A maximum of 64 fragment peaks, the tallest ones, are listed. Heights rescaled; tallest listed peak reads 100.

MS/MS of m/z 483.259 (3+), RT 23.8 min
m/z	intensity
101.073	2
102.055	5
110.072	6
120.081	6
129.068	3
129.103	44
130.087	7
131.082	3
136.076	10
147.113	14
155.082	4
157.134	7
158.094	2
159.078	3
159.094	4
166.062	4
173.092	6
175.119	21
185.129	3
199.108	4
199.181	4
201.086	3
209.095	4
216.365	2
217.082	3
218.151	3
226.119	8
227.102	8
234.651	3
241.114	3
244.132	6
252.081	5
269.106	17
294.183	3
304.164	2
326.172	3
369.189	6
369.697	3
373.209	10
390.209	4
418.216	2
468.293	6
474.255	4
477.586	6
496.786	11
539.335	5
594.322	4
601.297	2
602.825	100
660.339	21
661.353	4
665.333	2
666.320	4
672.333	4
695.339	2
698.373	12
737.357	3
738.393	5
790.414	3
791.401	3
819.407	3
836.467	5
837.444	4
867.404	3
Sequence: KDPDRPAEAPPVR
Probability: 99%
Theoretical neutral mass: 1446.7579 Da
Cleavages seen: 7 of 12
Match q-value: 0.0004
Neutral mass: 1446.755 Da
Marked peaks: 602.825 [y11^2], 175.119 [y1], 660.339 [y12^2], 496.786 [y9^2], 226.119 [b2-18], 227.102 [b2-17], 244.132 [b2], 477.586 [prec-17^3], 173.092 [int. AE-28], 369.189 [int. PDR], 468.293 [y4], 836.467 [y8], 102.055 [E immonium], 539.335 [y5], 666.320 [int. PDRPAE], 201.086 [int. AE], 294.183 [int. PPV], 234.651 [y4^2], 158.094 [y1-17]

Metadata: Sampled organism(s): Ectocarpus siliculosus. Sample details: strain: Ec32; material: histones from isolated nuclei; extract: acid-extracted histones, SDS-PAGE gel band, protease digest. Digestion protease: trypsin. These are HCD spectra acquired on Q Exactive HF-X.